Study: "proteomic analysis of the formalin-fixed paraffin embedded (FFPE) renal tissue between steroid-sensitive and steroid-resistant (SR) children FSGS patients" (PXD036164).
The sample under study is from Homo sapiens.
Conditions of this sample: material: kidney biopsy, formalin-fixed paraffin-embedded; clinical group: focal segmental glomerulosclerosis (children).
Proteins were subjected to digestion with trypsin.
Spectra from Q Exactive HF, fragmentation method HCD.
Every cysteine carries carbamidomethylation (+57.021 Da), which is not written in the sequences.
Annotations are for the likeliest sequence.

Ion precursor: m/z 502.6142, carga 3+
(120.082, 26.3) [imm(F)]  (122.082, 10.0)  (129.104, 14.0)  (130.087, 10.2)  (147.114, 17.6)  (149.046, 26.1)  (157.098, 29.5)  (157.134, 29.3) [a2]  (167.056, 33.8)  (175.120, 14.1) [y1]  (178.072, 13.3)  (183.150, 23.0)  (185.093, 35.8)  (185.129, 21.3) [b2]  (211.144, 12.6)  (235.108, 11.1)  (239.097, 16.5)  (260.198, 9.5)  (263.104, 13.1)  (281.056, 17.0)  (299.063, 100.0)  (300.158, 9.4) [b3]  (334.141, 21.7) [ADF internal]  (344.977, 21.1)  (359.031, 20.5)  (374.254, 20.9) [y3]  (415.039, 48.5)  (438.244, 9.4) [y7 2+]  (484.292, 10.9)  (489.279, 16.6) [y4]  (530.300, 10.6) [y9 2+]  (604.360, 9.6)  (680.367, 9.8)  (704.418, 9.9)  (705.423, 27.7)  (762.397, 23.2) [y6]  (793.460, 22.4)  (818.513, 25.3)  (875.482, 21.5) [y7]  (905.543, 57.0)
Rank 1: LADFALLCLDGK[+14.0157]R
How sure: good
Also possible: none found
Formula: C67H112N18O19S
Precursor mass error: +9.0 ppm
Matched intensity: 25%
Cleavages seen: 8 of 12
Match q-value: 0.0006
Protein match: Lactotransferrin (LTF, P02788)
Location: 587-599